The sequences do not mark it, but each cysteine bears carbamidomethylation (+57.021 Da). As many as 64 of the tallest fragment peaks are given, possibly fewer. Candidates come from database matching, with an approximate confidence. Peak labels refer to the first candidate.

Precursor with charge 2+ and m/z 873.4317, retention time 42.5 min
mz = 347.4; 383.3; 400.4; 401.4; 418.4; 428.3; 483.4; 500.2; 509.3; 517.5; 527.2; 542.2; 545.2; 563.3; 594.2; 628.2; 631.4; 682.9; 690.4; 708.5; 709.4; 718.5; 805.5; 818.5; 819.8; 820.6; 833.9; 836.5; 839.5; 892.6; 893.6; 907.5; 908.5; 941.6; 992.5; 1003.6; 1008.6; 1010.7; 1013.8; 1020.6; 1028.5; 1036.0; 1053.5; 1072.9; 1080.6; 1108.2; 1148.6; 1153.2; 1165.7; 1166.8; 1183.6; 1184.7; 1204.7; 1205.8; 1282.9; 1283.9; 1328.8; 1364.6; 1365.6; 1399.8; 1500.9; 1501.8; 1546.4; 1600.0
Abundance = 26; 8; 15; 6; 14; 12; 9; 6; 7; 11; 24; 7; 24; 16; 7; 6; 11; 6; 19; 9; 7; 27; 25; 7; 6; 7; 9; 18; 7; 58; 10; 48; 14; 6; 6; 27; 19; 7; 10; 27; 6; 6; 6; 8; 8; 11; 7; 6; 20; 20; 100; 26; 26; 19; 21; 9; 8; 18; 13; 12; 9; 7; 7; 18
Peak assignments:
m/z 347.4: y3 +TVK
m/z 418.4: y4 +A
m/z 517.5: y5 +V
m/z 631.4: y6 +N
m/z 718.5: y7 +S
m/z 805.5: y8 +S
m/z 892.6: y9 +S
m/z 1020.6: y10 +Q
m/z 1183.6: y11 +Y
m/z 1282.9: y12 +V
m/z 563.3: b6
m/z 941.6: b9 +YQS
m/z 1028.5: b10 +S
m/z 1328.8: b13 +SNV
m/z 1399.8: b14 +A
m/z 1500.9: b15 +T
m/z 1600.0: b16 +V
m/z 400.4: y4-18
m/z 1003.6: y10-17
m/z 1165.7: y11-18
m/z 545.2: b6-18
m/z 708.5: b7-18
m/z 836.5: b8-18
m/z 1010.7: b10-18
m/z 893.6: y9 13C
m/z 1184.7: y11 13C
m/z 1283.9: y12 13C
m/z 1501.8: b15 13C
Shortlist: {"GGTTFVYQSSSNVATVK": "very likely"}
Modified residues: none
Chemical formula: C76H120N20O27
Precursor error: -8.2 ppm
Cleavages seen: 12 of 16
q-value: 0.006
Precursor neutral mass: 1744.849 Da
Stretches of unproven order: G1-F5

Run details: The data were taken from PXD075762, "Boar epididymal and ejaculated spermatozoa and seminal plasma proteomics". The sample was sourced from Sus scrofa domesticus. The sample: strain: Pietrain; material: ejaculated spermatozoa; health: mature fertile; fraction: gel band 18; extract: SDS extraction, SDS-PAGE in-gel tryptic digest. Cleavage enzyme: trypsin. Spectra were acquired by CID fragmentation; the instrument was LTQ Orbitrap Velos. Fragment masses are of low resolution, good to about 0.5 m/z.